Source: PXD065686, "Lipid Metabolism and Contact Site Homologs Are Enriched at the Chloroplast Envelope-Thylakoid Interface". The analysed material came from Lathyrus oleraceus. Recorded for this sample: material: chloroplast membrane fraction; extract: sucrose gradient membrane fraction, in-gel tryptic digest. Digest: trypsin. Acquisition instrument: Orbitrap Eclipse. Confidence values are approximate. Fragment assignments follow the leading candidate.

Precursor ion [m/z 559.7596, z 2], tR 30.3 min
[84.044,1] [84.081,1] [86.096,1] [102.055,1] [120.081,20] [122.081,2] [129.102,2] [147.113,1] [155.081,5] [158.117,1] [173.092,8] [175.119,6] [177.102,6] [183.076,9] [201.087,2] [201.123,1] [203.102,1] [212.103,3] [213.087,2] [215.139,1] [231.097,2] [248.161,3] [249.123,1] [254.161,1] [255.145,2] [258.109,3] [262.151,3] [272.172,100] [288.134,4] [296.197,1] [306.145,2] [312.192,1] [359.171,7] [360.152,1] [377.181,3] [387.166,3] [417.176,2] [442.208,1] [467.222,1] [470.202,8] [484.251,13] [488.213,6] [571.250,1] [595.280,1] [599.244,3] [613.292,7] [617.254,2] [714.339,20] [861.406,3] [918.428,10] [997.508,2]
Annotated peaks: y1 +R at 175.119, y2 +P at 272.172, y4 +PD at 484.251, y5 +E at 613.292, y6 +T at 714.339, y7 +F at 861.406, y8 +G at 918.428, b2 +EA at 201.087, b3 +G at 258.109, y2-H2O at 254.161, y2-NH3 at 255.145, y4-NH3 at 467.222, y5-H2O at 595.280, b2-H2O at 183.076, b4-H2O at 387.166, b5-H2O at 488.213, b6-H2O at 617.254, a1 at 102.055, a2 at 173.092, int. TE-CO at 203.102, int. PD at 213.087, int. TE at 231.097, int. FT at 249.123, int. GFT-H2O at 288.134, int. GFT at 306.145, int. AGFT at 377.181, immonium E-H2O at 84.044, immonium F at 120.081
Call: EAGFTEPDPR
Confidence: secure
Modifications: none
Molecular formula: C48H71N13O18
Calculated monoisotopic mass: 1117.5040 Da
Precursor error: +0.6 ppm
Intensity explained: 80%
Bond coverage: 7 of 9
Source protein: Bifunctional aspartokinase/homoserine dehydrogenase 1 (KIW84_071920, A0A9D4ZWH6)
Protein positions: 756-765
Taxon: Pisum sativum
Neutral mass: 1117.505 Da